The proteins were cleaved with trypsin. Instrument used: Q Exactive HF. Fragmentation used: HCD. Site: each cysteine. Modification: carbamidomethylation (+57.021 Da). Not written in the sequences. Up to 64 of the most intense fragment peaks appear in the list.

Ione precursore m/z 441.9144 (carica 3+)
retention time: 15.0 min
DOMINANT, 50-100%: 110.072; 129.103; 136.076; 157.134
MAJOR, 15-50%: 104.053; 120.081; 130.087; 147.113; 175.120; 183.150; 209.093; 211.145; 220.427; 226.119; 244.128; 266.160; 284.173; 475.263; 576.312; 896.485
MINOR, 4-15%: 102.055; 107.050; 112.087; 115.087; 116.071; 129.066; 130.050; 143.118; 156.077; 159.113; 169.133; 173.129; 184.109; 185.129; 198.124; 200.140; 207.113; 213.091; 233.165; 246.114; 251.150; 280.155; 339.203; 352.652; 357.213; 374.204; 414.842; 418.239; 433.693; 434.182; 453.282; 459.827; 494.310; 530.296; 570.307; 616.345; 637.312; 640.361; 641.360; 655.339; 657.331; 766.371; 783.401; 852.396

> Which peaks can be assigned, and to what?
147.113 -> y1 | 284.173 -> y2 | 655.339 -> y5 | 783.401 -> y6 | 896.485 -> y7 | 570.307 -> y9(2+) | 418.239 -> y10(3+) | 185.129 -> b2 | 129.103 -> y1-18 | 130.087 -> y1-17 | 266.160 -> y2-18 | 766.371 -> y6-17 | 157.134 -> a2 | 357.213 -> internal-IDK | 102.055 -> imm E | 110.072 -> imm H

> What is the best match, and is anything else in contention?
#1 AIDKLQEELHK (99%)